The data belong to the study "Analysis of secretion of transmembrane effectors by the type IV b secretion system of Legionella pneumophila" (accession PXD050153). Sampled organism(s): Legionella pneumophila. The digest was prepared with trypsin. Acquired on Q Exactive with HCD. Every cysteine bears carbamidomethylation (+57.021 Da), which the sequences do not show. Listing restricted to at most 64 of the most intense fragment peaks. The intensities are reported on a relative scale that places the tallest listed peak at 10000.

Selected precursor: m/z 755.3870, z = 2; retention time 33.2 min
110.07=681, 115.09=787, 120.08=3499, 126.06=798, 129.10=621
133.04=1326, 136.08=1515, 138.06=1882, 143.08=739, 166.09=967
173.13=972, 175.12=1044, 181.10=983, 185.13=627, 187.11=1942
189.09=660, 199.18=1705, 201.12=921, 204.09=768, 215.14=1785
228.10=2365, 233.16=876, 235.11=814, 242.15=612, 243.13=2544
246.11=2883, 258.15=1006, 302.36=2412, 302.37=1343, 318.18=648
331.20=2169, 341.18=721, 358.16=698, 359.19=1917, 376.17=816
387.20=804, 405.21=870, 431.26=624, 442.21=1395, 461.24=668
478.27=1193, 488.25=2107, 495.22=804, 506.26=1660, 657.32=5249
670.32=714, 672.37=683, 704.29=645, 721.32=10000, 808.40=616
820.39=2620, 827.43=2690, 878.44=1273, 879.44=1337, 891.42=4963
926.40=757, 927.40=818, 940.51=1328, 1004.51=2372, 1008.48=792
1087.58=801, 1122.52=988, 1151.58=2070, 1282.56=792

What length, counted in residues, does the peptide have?
14 residues.

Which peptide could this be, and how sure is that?
1. TSGLFIAVPENSM(ox)K (0.99)

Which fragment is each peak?
721.32,y6
657.32,y6-CH4SO
891.42,y8
120.08,F immonium
246.11,b3
827.43,y8-CH4SO
820.39,y7
1004.51,y9
228.10,b3-H2O
331.20,a4
488.25,b5-H2O
1151.58,y10
359.19,b4
506.26,b5
940.51,y9-CH4SO
478.27,a5
258.15,SGL internal
405.21,SGLF internal
495.22,y4
1087.58,y10-CH4SO
341.18,b4-H2O
672.37,b7-H2O
189.09,b2
318.18,GLF internal
704.29,y6-NH3
185.13,IA internal
431.26,GLFI internal
129.10,y1-H2O